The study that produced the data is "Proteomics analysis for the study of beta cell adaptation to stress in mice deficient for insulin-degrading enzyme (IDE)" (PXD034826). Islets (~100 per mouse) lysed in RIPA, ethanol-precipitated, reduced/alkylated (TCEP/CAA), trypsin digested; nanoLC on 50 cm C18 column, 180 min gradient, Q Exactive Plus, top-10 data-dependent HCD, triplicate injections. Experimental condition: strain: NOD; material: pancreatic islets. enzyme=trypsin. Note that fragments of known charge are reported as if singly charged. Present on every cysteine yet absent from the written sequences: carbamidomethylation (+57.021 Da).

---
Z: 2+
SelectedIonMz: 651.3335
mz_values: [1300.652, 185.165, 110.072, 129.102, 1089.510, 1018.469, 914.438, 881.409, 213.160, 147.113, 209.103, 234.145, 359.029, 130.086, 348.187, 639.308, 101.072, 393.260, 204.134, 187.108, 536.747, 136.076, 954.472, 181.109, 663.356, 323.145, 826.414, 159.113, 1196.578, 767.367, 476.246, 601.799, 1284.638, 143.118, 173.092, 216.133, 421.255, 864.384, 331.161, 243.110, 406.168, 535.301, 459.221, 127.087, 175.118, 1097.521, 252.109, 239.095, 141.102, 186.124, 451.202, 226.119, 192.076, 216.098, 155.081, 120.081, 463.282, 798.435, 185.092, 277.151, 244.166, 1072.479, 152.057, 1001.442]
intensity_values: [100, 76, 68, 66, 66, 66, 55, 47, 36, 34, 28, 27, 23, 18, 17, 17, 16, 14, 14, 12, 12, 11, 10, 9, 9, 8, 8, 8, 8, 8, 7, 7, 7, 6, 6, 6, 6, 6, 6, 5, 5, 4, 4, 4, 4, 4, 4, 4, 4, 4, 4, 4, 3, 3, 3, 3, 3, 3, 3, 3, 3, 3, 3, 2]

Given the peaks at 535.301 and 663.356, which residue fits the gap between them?
A difference of 128.055 is observed; it matches glutamine (Q), residue mass 128.059.

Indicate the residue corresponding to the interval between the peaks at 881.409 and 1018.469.
The separation is 137.060, consistent with histidine (H) at residue mass 137.059.

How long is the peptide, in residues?
The peptide has 11 residues.

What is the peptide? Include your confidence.
VIAHNQYQNSK - 0.99

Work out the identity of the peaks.
y1 147.113 | y2 234.145 | y3 348.187 | y4 476.246 | y5 639.308 | y6 767.367 | y7 881.409 | y8 1018.469 | y9 1089.510 | y10(2+) 601.799 | b2 213.160 | b4 421.255 | b5 535.301 | b6 663.356 | b7 826.414 | b8 954.472 | y1-H2O 129.102 | y1-NH3 130.086 | y2-H2O 216.133 | y3-NH3 331.161 | y4-NH3 459.221 | y7-NH3 864.384 | y8-NH3 1001.442 | y9-NH3 1072.479 | y9-NH3(2+) 536.747 | a2 185.165 | a4 393.260 | internal AH-CO 181.109 | internal AH 209.103 | internal NQ 243.110 | internal HN 252.109 | internal AHN 323.145 | internal NQY 406.168 | internal AHNQ 451.202 | Imm-Q 101.072 | Imm-H 110.072 | Imm-Y 136.076

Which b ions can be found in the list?
b2, b4, b5, b6, b7 and b8.